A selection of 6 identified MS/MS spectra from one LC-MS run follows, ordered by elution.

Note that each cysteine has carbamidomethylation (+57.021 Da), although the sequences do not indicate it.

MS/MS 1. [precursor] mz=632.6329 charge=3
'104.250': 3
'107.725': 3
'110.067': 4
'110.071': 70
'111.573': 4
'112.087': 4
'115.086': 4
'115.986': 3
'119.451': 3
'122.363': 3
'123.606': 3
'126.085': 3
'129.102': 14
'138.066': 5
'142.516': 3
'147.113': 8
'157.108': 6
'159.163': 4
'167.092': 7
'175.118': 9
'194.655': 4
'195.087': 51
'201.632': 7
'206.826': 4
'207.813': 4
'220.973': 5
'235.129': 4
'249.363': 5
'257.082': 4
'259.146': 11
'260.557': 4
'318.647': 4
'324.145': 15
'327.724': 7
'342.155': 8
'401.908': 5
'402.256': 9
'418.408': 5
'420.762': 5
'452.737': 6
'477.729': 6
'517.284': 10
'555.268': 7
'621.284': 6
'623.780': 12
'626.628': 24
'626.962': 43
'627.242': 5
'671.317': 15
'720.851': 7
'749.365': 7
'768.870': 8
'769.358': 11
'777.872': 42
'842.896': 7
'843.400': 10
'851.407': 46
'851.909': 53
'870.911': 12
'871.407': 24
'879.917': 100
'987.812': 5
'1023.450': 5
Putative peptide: HGFGGVGQTTHGQDDRAR
Estimated confidence: 99%
Ions assigned:
| m/z | ion |
|---|---|
| 879.917 | y(17)^2 |
| 110.071 | imm. H |
| 851.909 | y(16)^2 isotope |
| 195.087 | b(2) |
| 851.407 | y(16)^2 |
| 626.962 | precursor-NH3^3 |
| 777.872 | y(15)^2 |
| 626.628 | precursor-H2O^3 |
| 871.407 | y(17)-NH3^2 |
| 671.317 | y(12)^2 |
| 324.145 | b(3)-H2O |
| 870.911 | y(17)-H2O^2 |
| 259.146 | y(4)^2 |
| 769.358 | y(15)-NH3^2 |
| 843.400 | y(16)-NH3^2 isotope |
| 517.284 | y(4) |
| 175.118 | y(1) |
| 402.256 | y(3) |
| 342.155 | b(3) |
| 768.870 | y(15)-H2O^2 |
| 167.092 | a(2) |
| 842.896 | y(16)-NH3^2 |
| 749.365 | y(14)^2 |
| 555.268 | b(6) |
| 201.632 | y(3)^2 |
| 720.851 | y(13)^2 |
| 477.729 | y(8)^2 |
| 157.108 | y(1)-H2O |
| 112.087 | imm. R-NH3 |

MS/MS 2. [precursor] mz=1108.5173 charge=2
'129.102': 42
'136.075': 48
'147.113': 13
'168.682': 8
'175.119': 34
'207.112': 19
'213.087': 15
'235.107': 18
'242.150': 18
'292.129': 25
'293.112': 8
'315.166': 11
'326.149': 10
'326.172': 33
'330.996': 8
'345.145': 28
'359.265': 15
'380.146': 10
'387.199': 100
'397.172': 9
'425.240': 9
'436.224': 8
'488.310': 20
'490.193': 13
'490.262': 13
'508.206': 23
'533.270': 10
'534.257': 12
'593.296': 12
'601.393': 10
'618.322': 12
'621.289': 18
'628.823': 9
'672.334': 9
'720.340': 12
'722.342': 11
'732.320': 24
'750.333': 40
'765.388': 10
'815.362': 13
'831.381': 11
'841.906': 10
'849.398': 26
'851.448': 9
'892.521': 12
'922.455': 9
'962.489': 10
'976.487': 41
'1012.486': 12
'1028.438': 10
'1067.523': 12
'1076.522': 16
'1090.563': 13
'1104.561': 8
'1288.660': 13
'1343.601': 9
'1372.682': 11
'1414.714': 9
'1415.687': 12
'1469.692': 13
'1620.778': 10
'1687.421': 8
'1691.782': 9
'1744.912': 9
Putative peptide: KADFATDDYLKEM[Oxidation]GIDPDR
Estimated confidence: 90%
Ions assigned:
| m/z | ion |
|---|---|
| 387.199 | y(3) |
| 136.075 | imm. Y |
| 175.119 | y(1) |
| 326.172 | IDP internal |
| 849.398 | b(15)-NH3^2 |
| 732.320 | b(7)-NH3 |
| 1076.522 | y(9) |
| 1288.660 | y(11)-CH4SO |
| 315.166 | b(3) |
| 533.270 | b(5) |
| 672.334 | y(6) |

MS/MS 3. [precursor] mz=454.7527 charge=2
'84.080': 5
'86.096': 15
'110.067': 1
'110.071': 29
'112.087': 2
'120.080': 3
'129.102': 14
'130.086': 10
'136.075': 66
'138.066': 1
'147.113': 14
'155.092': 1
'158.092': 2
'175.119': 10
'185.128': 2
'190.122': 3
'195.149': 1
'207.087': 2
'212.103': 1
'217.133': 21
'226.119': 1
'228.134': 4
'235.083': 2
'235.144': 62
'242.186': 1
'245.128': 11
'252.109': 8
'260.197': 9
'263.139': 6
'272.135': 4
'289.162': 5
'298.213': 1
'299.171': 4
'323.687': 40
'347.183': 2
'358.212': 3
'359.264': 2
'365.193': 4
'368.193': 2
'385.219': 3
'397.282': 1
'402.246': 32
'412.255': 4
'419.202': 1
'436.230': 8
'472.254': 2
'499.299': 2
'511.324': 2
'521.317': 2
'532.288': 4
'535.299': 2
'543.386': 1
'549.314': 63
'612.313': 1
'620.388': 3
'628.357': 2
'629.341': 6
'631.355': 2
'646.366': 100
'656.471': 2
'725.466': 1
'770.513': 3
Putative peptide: YVPFLNR
Estimated confidence: 99%
Ions assigned:
| m/z | ion |
|---|---|
| 646.366 | y(5) |
| 136.075 | imm. Y |
| 549.314 | y(4) |
| 235.144 | a(2) |
| 323.687 | y(5)^2 |
| 402.246 | y(3) |
| 86.096 | imm. L/I |
| 245.128 | b(2)-H2O |
| 175.119 | y(1) |
| 263.139 | b(2) |
| 629.341 | y(5)-NH3 |
| 289.162 | y(2) |
| 272.135 | y(2)-NH3 |
| 228.134 | LN internal |
| 532.288 | y(4)-NH3 |
| 385.219 | y(3)-NH3 |
| 358.212 | PFL internal |
| 120.080 | imm. F |
| 158.092 | y(1)-NH3 |
| 112.087 | imm. R-NH3 |
| 472.254 | PFLN internal |
Probably co-isolated: HNLALVLK/2 at m/z 454.29, with y(1) 147.113, b(2) 252.109, y(2) 260.197, y(3) 359.264, b(3) 365.193, b(4) 436.230, y(5) 543.386, y(6) 656.471, y(7) 770.513

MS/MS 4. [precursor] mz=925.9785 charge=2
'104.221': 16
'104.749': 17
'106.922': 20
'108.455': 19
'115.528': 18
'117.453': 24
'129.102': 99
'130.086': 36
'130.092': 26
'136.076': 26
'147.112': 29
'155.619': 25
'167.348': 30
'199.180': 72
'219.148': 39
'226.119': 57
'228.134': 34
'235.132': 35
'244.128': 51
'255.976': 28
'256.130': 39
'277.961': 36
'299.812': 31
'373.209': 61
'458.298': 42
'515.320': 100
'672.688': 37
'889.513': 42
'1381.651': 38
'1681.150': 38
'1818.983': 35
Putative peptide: LLDKSNCMGGFIGPTIK
Estimated confidence: 90%
Ions assigned:
| m/z | ion |
|---|---|
| 515.320 | y(5) |
| 129.102 | y(1)-H2O |
| 199.180 | a(2) |
| 458.298 | y(4) |
| 889.513 | y(9) |
| 256.130 | GPT internal |
| 1381.651 | y(13) |
| 130.086 | y(1)-NH3 |
| 147.112 | y(1) |

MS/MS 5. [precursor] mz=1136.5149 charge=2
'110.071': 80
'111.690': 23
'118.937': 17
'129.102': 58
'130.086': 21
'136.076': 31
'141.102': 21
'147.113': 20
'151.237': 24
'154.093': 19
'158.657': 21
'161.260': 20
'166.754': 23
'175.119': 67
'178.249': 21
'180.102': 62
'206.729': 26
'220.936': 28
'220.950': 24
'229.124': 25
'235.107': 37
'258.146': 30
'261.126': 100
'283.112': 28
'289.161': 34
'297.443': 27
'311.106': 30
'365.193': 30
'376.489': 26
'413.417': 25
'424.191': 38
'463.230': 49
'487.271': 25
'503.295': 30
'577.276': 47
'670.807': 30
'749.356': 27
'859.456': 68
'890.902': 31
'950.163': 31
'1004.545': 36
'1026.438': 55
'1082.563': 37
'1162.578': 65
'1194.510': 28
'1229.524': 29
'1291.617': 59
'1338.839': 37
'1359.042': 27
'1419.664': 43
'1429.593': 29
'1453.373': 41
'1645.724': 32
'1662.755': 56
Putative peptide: IM[Oxidation]YWNEQESTDENITNLR
Estimated confidence: 99%
Ions assigned:
| m/z | ion |
|---|---|
| 261.126 | b(2) |
| 859.456 | y(7) |
| 175.119 | y(1) |
| 1162.578 | y(10) |
| 1291.617 | y(11) |
| 1662.755 | y(14) |
| 1419.664 | y(12) |
| 424.191 | b(3) |
| 1645.724 | y(14)-NH3 |
| 136.076 | imm. Y |
| 503.295 | y(4) |

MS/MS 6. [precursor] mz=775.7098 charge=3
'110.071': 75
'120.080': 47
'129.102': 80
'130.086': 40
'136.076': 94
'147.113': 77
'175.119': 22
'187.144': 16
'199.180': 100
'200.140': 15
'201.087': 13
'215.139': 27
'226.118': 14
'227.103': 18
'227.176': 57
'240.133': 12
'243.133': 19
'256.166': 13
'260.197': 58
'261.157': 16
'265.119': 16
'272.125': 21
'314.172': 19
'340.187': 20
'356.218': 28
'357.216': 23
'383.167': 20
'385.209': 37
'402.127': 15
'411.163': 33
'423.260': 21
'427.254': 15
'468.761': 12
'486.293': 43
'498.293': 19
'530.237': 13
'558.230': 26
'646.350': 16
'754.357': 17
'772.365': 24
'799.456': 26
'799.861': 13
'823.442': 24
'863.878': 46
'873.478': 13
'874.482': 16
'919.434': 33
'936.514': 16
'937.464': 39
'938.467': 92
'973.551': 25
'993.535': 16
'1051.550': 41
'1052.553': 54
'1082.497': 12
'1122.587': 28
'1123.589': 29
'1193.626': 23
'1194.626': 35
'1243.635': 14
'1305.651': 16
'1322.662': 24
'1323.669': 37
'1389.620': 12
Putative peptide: SADHFTLFYSYGHAELPEIK
Estimated confidence: 99%
Ions assigned:
| m/z | ion |
|---|---|
| 136.076 | imm. Y |
| 129.102 | y(1)-H2O |
| 147.113 | y(1) |
| 110.071 | imm. H |
| 260.197 | y(2) |
| 120.080 | imm. F |
| 863.878 | b(15)^2 |
| 486.293 | y(4) |
| 130.086 | y(1)-NH3 |
| 919.434 | b(8) |
| 411.163 | b(4) |
| 799.456 | y(7) |
| 558.230 | b(5) |
| 772.365 | b(7) |
| 383.167 | a(4) |
| 340.187 | ELP internal |
| 314.172 | AEL internal |
| 754.357 | b(7)-H2O |
| 936.514 | y(8) |
| 993.535 | y(9) |
| 1243.635 | y(11) |
| 530.237 | a(5) |
| 1389.620 | b(12) |
| 1082.497 | b(9) |
| 468.761 | y(8)^2 |
Probably co-isolated: IIEAAIDGNDIYLK/2 at m/z 774.42, with b(2) 227.176, b(3) 356.218, y(3) 423.260, b(4) 427.254, b(5) 498.293, y(8) 937.464

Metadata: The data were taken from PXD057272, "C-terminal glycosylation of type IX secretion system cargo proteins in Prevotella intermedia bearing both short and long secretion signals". The sample under study is from Prevotella intermedia ATCC 25611 = DSM 20706. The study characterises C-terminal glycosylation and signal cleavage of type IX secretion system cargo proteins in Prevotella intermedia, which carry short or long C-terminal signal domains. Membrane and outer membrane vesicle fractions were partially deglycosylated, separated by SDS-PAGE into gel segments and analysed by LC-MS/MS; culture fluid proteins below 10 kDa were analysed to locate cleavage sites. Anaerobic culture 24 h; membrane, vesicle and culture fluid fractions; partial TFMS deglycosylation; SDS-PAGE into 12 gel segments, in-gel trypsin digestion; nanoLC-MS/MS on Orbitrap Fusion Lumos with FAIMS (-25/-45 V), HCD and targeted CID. The sample: strain: ATCC 25611; medium: brain-heart infusion and tryptic soy broth with hemin, vitamin K and cysteine; time: 24 h growth. The digest was prepared with trypsin. The experiment used Orbitrap Fusion Lumos as its mass spectrometer.